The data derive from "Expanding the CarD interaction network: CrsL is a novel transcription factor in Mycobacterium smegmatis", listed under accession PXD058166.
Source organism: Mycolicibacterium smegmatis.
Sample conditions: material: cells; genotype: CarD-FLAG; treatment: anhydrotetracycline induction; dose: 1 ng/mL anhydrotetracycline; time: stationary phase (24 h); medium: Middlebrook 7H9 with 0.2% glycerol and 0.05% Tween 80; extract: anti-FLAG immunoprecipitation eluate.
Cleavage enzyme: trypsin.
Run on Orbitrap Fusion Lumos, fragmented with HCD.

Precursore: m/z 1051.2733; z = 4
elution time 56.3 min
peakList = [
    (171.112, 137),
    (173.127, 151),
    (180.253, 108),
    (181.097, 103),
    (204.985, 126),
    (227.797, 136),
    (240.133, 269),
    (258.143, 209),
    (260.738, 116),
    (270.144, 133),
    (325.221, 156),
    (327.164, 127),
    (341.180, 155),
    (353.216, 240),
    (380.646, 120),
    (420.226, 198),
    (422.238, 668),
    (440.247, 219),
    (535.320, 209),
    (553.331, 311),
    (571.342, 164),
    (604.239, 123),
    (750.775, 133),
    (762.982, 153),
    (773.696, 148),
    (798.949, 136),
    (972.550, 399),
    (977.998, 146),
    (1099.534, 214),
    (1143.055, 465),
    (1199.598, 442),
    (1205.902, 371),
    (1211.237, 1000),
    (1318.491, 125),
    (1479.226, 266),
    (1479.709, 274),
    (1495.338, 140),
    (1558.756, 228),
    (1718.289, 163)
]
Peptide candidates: {"VASISLPTSC[Carbamidomethyl]ASAGTQC[Carbamidomethyl]LISGWGNTKSSGTSYPDVLKC[Carbamidomethyl]LK": "90%"}
Mods: carbamidomethylation on C10, carbamidomethylation on C17 and carbamidomethylation on C38; Formula: C179H293N49O61S3; Calculated mass: 4201.0494 Da; Bonds covered: 10 of 39; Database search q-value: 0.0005; Species: Bos taurus
Ions assigned:
- 420.226: y3
- 972.550: y8
- 977.998: y18(2+)
- 1099.534: y20(2+)
- 1143.055: y21(2+)
- 1199.598: y22(2+)
- 1479.226: y27(2+)
- 1211.237: y34(3+)
- 171.112: b2
- 258.143: b3
- 571.342: b6
- 240.133: b3-18
- 353.216: b4-18
- 440.247: b5-18
- 553.331: b6-18
- 604.239: int PTSC[Carbamidomethyl]AS